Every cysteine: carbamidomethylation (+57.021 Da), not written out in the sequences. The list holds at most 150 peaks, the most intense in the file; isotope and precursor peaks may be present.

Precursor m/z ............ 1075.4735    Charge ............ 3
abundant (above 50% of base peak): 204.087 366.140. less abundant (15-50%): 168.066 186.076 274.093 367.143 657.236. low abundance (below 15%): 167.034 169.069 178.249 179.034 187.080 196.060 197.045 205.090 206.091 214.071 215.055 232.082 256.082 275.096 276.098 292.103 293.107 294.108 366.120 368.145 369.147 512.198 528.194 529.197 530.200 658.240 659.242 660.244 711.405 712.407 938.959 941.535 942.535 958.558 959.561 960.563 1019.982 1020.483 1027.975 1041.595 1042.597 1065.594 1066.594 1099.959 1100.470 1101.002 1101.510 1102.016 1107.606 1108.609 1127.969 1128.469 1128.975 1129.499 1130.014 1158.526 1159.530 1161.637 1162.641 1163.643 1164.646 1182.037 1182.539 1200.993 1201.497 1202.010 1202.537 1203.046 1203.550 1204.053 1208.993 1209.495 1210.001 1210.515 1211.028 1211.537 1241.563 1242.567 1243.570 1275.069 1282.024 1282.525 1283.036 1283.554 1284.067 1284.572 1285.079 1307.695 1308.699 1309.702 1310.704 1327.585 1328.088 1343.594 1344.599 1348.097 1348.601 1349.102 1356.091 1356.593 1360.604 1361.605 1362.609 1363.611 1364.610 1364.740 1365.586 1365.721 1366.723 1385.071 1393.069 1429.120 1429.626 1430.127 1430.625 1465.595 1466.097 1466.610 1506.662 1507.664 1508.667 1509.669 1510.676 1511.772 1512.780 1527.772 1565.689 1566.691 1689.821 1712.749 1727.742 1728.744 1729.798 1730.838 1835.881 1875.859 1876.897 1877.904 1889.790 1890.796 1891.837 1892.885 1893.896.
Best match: no confident match

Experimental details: The origin of the sample is Homo sapiens. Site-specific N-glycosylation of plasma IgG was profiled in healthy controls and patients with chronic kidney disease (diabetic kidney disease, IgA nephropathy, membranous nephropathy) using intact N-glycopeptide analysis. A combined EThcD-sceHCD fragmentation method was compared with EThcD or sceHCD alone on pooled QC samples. Cleaved with trypsin. Setup: Orbitrap Fusion Lumos, HCD.